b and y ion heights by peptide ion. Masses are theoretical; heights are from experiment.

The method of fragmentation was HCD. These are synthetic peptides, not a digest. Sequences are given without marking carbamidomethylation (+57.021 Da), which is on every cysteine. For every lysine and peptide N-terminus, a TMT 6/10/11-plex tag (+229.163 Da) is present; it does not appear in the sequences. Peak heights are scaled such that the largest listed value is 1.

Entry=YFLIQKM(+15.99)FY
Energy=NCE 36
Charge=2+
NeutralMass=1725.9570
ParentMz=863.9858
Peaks
329.150 / 0.02 = y2
393.234 / 0.80 = b1
540.302 / 0.85 = b2
626.397 / 0.77 = b6(2+)
653.386 / 1.00 = b3
699.915 / 0.08 = b7(2+)
766.470 / 0.67 = b4
773.449 / 0.02 = b8(2+)
833.443 / 0.05 = y4
894.529 / 0.41 = b5
961.501 / 0.06 = y5
1074.586 / 0.04 = y6
1187.670 / 0.02 = y7
1334.738 / 0.03 = y8

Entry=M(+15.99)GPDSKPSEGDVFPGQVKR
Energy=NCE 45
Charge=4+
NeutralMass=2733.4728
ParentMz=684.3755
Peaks
175.119 / 0.62 = y1
266.692 / 0.03 = y2(2+)
316.226 / 0.04 = y3(2+)
354.220 / 0.06 = y7(3+)
377.206 / 0.08 = b1
380.256 / 0.03 = y4(2+)
408.766 / 0.02 = y5(2+)
434.227 / 0.03 = b2
457.293 / 0.55 = y6(2+)
530.827 / 0.22 = y7(2+)
545.802 / 0.08 = b6(2+)
580.361 / 0.40 = y8(2+)
631.445 / 0.07 = y3
637.875 / 0.02 = y9(2+)
646.307 / 0.07 = b4
666.385 / 0.10 = y10(2+)
668.054 / 0.03 = y14(3+)
697.065 / 0.12 = y15(3+)
730.907 / 0.05 = y11(2+)
733.339 / 0.03 = b5
767.758 / 0.05 = y17(3+)
774.423 / 0.06 = y12(2+)
786.765 / 0.04 = y18(3+)
788.390 / 0.08 = b11(2+)
816.525 / 0.16 = y5
822.949 / 0.25 = y13(2+)
913.578 / 1.00 = y6
1001.578 / 0.06 = y14(2+)
1060.646 / 0.23 = y7
1102.059 / 0.03 = b17(2+)
1102.607 / 0.04 = y16(2+)
1159.715 / 0.19 = y8
1179.645 / 0.05 = y18(2+)
1274.742 / 0.02 = y9
1331.763 / 0.11 = y10
1460.806 / 0.03 = y11
1547.838 / 0.04 = y12
1644.891 / 0.17 = y13

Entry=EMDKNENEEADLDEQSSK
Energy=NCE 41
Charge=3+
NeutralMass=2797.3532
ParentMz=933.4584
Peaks
359.213 / 0.51 = b1
376.276 / 0.54 = y1
463.308 / 0.59 = y2
481.773 / 0.09 = b4(2+)
490.253 / 0.15 = b2
538.794 / 0.17 = b5(2+)
550.340 / 0.74 = y3
603.315 / 0.27 = b6(2+)
605.280 / 1.00 = b3
660.337 / 0.33 = b7(2+)
678.398 / 0.34 = y4
724.858 / 0.45 = b8(2+)
789.380 / 0.41 = b9(2+)
807.441 / 0.44 = y5
824.898 / 0.14 = b10(2+)
882.412 / 0.56 = b11(2+)
922.468 / 0.29 = y6
996.467 / 0.15 = b13(2+)
1035.552 / 0.23 = y7
1060.988 / 0.06 = b14(2+)
1076.581 / 0.05 = b5
1150.579 / 0.11 = y8
1221.616 / 0.07 = y9
1350.659 / 0.05 = y10

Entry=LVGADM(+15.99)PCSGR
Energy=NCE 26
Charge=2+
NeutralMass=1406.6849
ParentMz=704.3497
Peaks
175.119 / 0.06 = y1
319.172 / 0.03 = y3
343.254 / 0.31 = b1
442.323 / 0.24 = b2
499.344 / 0.04 = b3
570.381 / 0.05 = b4
576.256 / 0.10 = y5
685.408 / 1.00 = b5
723.291 / 0.67 = y6
832.444 / 0.17 = b6
838.318 / 0.03 = y7
966.377 / 0.18 = y9
1065.445 / 0.21 = y10
1089.527 / 0.03 = b8
1233.581 / 0.03 = b10

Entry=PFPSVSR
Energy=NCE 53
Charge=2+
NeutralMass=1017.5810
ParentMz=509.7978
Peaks
175.119 / 1.00 = y1
262.151 / 0.17 = y2
327.223 / 0.08 = b1
361.219 / 0.11 = y3
448.251 / 0.06 = y4
474.291 / 0.75 = b2
545.304 / 0.19 = y5
571.344 / 0.03 = b3
658.376 / 0.11 = b4
692.373 / 0.03 = y6

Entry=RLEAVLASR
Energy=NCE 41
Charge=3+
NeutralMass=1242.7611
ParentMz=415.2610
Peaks
175.119 / 1.00 = y1
193.639 / 0.35 = b1(2+)
250.181 / 0.04 = b2(2+)
262.151 / 0.19 = y2
314.703 / 0.81 = b3(2+)
333.188 / 0.67 = y3
350.221 / 0.48 = b4(2+)
399.755 / 0.57 = b5(2+)
446.272 / 0.87 = y4
456.297 / 0.22 = b6(2+)
491.816 / 0.05 = b7(2+)
545.341 / 0.35 = y5
616.378 / 0.33 = y6
628.398 / 0.20 = b3
699.435 / 0.27 = b4
745.420 / 0.16 = y7
798.503 / 0.24 = b5
858.504 / 0.15 = y8
911.588 / 0.06 = b6

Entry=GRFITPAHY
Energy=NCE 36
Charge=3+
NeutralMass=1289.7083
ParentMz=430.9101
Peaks
182.081 / 0.17 = y1
222.150 / 0.31 = b2(2+)
287.192 / 0.04 = b1
295.684 / 0.15 = b3(2+)
319.140 / 0.28 = y2
352.226 / 0.10 = b4(2+)
390.177 / 0.04 = y3
402.750 / 0.54 = b5(2+)
451.276 / 0.55 = b6(2+)
486.795 / 1.00 = b7(2+)
487.230 / 0.05 = y4
588.278 / 0.03 = y5
590.361 / 0.04 = b3
703.445 / 0.04 = b4
804.493 / 0.14 = b5
901.546 / 0.08 = b6
972.583 / 0.18 = b7

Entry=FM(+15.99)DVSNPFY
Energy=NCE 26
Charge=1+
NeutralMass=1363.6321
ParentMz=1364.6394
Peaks
377.239 / 0.05 = b1
426.202 / 0.04 = y3
524.274 / 0.04 = b2
540.245 / 0.02 = y4
639.301 / 0.26 = b3
738.369 / 0.27 = b4
825.401 / 0.21 = b5
939.444 / 1.00 = b6
988.408 / 0.02 = y8
1036.497 / 0.06 = b7
1183.566 / 0.28 = b8

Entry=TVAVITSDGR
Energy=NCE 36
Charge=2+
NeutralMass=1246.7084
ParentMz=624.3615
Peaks
175.119 / 0.08 = y1
232.140 / 1.00 = y2
331.218 / 0.19 = b1
347.167 / 0.02 = y3
430.286 / 0.15 = b2
434.199 / 0.02 = y4
501.323 / 0.29 = b3
535.247 / 0.04 = y5
600.392 / 0.43 = b4
648.331 / 0.06 = y6
713.476 / 0.22 = b5
747.400 / 0.07 = y7
814.524 / 0.09 = b6
818.437 / 0.15 = y8
901.556 / 0.01 = b7
917.505 / 0.16 = y9
1016.583 / 0.27 = b8
1073.604 / 0.04 = b9